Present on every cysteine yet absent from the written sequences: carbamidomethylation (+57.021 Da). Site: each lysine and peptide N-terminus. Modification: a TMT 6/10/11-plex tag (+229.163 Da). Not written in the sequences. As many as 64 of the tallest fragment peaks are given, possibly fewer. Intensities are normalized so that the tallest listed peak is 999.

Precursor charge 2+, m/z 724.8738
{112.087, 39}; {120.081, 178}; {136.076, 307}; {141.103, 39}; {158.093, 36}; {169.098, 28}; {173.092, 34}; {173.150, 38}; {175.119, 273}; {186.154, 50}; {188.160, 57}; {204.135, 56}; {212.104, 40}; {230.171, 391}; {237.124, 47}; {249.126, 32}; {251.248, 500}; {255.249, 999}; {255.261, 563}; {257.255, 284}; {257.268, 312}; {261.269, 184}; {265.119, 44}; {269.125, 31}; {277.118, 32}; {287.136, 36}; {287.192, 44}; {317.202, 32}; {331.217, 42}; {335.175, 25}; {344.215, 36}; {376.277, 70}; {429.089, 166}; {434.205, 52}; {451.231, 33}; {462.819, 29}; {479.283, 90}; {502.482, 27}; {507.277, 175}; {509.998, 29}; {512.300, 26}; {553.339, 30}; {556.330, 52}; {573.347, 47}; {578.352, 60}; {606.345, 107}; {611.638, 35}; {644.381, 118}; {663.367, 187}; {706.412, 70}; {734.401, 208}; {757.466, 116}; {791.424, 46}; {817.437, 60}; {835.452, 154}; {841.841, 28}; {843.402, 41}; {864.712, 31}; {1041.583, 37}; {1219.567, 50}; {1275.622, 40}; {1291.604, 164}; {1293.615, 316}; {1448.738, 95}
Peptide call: GGYVGATYFER
Reliability: confident, 99%
Modified residues: only the fixed ones | Chemical formula: C64[13C]4H98N15[15N]O19 | Mass error: +2.2 ppm | Share of listed intensity explained: 35% | Bond coverage: 9 of 10 | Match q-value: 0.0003 | Neutral mass: 1447.733 Da
Ions assigned:
Imm-R-NH3: 112.087
Imm-F: 120.081
Imm-Y: 136.076
y1-NH3: 158.093
y1: 175.119
cleaved tag: 230.171
y2-NH3: 287.136
b1: 287.192
b2: 344.215
y3-NH3: 434.205
y3: 451.231
a3: 479.283
b3: 507.277
a4: 578.352
b4: 606.345
b5: 663.367
a6: 706.412
b6: 734.401
b7-H2O: 817.437
b7: 835.452
y7: 843.402
precursor: 1448.738

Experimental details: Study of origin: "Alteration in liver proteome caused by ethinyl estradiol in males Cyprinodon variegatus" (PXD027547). Taxon: Cyprinodon variegatus. Recorded for this sample: run type: fraction series; material: liver; sex: male; TMT mix: 5 ethinyl estradiol 100 ng/L pools and 5 solvent control (DMSO) pools; time: 7 days exposure. Protease for the digest: trypsin. Analysis was carried out on LTQ Orbitrap Elite.